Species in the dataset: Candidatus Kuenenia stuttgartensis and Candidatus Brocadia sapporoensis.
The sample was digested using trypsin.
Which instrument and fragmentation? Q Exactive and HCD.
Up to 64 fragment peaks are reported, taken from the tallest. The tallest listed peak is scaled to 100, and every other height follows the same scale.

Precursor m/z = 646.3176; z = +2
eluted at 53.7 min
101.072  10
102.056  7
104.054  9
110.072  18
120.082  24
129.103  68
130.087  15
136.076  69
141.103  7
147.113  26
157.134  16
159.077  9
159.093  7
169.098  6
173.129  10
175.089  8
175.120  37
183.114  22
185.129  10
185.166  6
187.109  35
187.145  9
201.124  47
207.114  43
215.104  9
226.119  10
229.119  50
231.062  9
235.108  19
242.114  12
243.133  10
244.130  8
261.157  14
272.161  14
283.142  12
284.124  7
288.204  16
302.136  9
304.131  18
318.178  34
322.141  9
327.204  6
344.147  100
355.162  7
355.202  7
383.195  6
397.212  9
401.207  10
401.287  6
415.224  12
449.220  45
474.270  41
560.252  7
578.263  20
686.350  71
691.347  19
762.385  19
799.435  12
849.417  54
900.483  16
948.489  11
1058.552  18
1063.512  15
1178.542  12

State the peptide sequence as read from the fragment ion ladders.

A neutral mass of 1290.621 Da follows from the precursor at m/z 646.3176 with charge 2+.

y ladder, starting at 19.018 for water plus a proton, read from the C-terminus:
y1 147.113: +128.095 = K
y2 261.157: +114.044 = N
y3 318.178: +57.021 = G
y4 449.220: +131.042 = M
y5 578.263: +129.043 = E
y6 691.347: +113.084 = L/I
y7 762.385: +71.038 = A
y8 849.417: +87.032 = S
y9 948.489: +99.072 = V
y10 1063.512: +115.023 = D
y11 1178.542: +115.030 = D
What remains between the final y ion and the whole peptide (MH+)? 113.09 = L/I

b series from the N-terminal end, starting value H+ (1.007):
b2 229.119: +228.112 = a gap, perhaps D + L/I, or E + V, or M + P
b3 344.147: +115.028 = D

This spectrum was matched to IDDVSALEMGNK, which has a computed mass of 1290.613 Da. Caveat: nothing in these steps tells L from I.

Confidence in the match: very strong
Peak assignments:
  102.056 immonium E
  104.054 immonium M
  129.103 y1-H2O+
  130.087 y1-NH3+
  147.113 y1+
  201.124 a2+
  229.119 b2+
  244.130 y2-NH3+
  261.157 y2+
  272.161 int. SAL
  284.124 int. DVS-H2O
  302.136 int. DVS
  318.178 y3+
  344.147 b3+
  401.207 int. SALE
  449.220 y4+
  560.252 y5-H2O+
  578.263 y5+
  691.347 y6+
  762.385 y7+
  849.417 y8+
  948.489 y9+
  1063.512 y10+
  1178.542 y11+